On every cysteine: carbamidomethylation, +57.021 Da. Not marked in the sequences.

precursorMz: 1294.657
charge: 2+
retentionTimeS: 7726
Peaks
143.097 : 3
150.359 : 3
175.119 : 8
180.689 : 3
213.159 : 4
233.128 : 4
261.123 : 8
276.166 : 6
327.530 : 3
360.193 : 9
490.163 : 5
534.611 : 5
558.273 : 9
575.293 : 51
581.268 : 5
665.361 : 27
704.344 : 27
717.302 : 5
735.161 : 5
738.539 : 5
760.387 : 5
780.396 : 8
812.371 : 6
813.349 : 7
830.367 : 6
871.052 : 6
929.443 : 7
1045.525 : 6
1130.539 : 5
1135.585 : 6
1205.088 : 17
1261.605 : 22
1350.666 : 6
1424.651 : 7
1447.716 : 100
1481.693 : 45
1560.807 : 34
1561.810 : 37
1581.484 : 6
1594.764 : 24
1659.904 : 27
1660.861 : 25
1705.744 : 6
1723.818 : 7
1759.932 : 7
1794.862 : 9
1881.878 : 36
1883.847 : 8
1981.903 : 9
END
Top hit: LVMENDQVVLPSQGQAVDFLETR [99%]
Mods: none; Calculated monoisotopic mass: 2587.2952 Da; Matched intensity: 39%; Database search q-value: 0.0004; Source protein: Dihydroorotase (B9G79_05850, A0A1Z3N6M5); Residues: 428-450; Taxon: Bdellovibrio bacteriovorus
Peak annotations:
* 175.119 = y1
* 213.159 = b2
* 276.166 = y2
* 490.163 = internal MEND
* 665.361 = y5
* 780.396 = y6
* 812.371 = b7-H2O
* 813.349 = b7-NH3
* 830.367 = b7
* 929.443 = b8
* 1135.585 = y10
* 1350.666 = y12
* 1447.716 = y13
* 1560.807 = y14
* 1561.810 = y14 13C

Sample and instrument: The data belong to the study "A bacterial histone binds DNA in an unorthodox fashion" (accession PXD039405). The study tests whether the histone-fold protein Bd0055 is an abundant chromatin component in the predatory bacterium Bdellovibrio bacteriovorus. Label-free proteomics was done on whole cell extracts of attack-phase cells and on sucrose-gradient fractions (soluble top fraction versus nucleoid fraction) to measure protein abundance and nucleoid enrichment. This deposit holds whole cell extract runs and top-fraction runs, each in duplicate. Experimental condition: organism: Bdellovibrio bacteriovorus; material: cells; extract: whole cell extract; method: Q Exactive, HCD, 120 min gradient. Cleavage enzyme: trypsin. Fragmentation by HCD.